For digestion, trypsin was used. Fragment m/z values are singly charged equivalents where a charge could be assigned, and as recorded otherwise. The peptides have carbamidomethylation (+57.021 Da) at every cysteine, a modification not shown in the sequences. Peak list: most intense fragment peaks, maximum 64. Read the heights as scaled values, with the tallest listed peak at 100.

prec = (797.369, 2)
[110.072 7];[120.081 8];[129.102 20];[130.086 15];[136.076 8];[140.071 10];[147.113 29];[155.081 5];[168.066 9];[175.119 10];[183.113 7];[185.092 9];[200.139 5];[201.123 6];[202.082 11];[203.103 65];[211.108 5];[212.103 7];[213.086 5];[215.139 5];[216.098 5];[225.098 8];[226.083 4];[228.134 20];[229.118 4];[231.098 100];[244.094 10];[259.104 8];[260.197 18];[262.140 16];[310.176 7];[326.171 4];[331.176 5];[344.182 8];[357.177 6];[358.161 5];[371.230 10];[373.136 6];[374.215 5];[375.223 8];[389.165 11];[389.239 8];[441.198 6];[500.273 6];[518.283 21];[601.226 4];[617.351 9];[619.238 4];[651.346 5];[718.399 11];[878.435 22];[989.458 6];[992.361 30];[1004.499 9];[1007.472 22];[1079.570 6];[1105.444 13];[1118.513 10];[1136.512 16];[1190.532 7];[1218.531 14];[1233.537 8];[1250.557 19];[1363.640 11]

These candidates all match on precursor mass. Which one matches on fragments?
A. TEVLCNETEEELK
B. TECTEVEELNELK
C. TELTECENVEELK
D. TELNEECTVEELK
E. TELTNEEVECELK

Which one? D, TELNEECTVEELK. Matched b and y ion counts: 6 for A, 5 for B, 9 for C, 13 for D and 7 for E.

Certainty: very strong, 99%
Fragment annotation: y1-H2O 129.102, y1-NH3 130.086, y1 147.113, internal-TV-H2O 183.113, internal-LN-CO 200.139, internal-TV 201.123, a2 203.103, internal-VE-H2O 211.108, b2-H2O 213.086, internal-NE-CO 216.098, internal-NE-H2O 226.083, internal-LN 228.134, internal-VE 229.118, b2 231.098, internal-NE 244.094, y2 260.197, b3-H2O 326.171, b3 344.182, internal-ELN 357.177, internal-VEE 358.161, y3-H2O 371.230, internal-NEE 373.136, y3 389.239, b4-NH3 441.198, y4-H2O 500.273, y4 518.283, y5 617.351, y6 718.399, y7 878.435, y8-H2O 989.458, y8 1007.472, y9-H2O 1118.513, y9 1136.512, y10-NH3 1233.537, y10 1250.557, y11 1363.640